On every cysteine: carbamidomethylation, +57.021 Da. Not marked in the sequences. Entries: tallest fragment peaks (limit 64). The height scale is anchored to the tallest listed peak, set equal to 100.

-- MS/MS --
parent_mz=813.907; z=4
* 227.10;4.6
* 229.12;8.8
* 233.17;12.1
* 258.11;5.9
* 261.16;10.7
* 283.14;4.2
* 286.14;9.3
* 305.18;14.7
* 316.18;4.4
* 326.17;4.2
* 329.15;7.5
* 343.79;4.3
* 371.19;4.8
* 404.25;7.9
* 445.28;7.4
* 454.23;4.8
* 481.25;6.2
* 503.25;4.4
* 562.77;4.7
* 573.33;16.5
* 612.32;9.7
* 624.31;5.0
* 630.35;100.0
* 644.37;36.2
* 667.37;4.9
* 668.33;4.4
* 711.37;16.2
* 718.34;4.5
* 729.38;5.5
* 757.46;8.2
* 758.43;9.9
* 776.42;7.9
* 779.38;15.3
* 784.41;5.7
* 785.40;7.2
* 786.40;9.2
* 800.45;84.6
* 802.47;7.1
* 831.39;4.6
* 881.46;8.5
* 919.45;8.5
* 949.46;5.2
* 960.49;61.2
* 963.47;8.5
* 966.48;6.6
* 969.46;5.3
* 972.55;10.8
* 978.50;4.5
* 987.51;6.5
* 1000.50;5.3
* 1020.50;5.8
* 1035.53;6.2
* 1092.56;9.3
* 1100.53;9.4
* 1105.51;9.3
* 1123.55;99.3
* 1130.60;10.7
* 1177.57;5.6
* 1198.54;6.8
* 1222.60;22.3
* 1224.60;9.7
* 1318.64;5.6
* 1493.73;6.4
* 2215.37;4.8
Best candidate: VEGSVGTVGISNFAQEALGDVVYCGLPEVGTK
Assignment confidence: 90%
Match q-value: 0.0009; Source protein: Glycine cleavage system H protein (gcshb, Q6DGX4); Residues: 63-94; Organism: Danio rerio; Precursor neutral mass: 3251.599 Da; Stretches of unproven order: V1-E2, S4-V8, S11-L18, G19-V21, G25-L26, P27-E28, G30-K32
Labelled peaks: internal PE (227.10); b2 (229.12); internal QE (258.11); b3 (286.14); y3 (305.18); internal PEV (326.17); internal AQE (329.15); internal EALG (371.19); y4 (404.25); b5-18 (454.23); y6 (630.35); b8-18 (711.37); b8 (729.38); b9 (786.40); y8 (800.45); b10-18 (881.46); y9 (960.49); y10 (1123.55); y22^2+ (1177.57); y11 (1222.60); y14 (1493.73)

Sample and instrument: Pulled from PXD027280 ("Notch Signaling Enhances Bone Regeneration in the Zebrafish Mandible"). Organism of origin: Danio rerio. Sample details: material: regenerating mandible tissue. Cleaved with trypsin. The spectra were recorded on Q Exactive HF. The software merged each recognised isotope cluster into one peak at charge 1.